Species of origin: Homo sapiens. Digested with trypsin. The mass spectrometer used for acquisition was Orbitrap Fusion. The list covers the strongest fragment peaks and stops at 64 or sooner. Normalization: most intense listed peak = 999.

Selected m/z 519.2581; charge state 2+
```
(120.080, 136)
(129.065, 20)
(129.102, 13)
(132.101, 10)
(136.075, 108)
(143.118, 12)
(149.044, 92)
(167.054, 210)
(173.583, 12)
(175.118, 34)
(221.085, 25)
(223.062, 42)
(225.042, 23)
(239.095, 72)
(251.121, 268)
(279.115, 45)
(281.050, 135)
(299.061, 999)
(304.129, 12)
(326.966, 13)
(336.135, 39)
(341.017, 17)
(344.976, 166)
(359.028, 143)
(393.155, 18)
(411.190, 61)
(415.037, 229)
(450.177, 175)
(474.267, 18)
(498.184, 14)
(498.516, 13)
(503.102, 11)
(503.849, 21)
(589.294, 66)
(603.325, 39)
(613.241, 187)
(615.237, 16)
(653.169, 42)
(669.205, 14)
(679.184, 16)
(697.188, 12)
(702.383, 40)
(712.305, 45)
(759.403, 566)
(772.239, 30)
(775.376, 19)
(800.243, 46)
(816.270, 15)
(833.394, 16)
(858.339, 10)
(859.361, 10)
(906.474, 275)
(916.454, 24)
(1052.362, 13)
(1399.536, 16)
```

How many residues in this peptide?
9 amino acid residues.

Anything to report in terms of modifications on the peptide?
No, nothing to report.

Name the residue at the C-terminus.
Leucine or isoleucine [L/I].

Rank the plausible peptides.
#1 MFGIDRDAI: near certain, 99%

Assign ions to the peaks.
| m/z | ion |
|---|---|
| 120.080 | immonium F |
| 132.101 | y1 |
| 251.121 | a2 |
| 279.115 | b2 |
| 336.135 | b3 |
| 474.267 | y4 |
| 589.294 | y5 |
| 702.383 | y6 |
| 759.403 | y7 |
| 906.474 | y8 |

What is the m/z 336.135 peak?
It is b3 at m/z 336.135: the first 3 residues (MFG), charge 1+.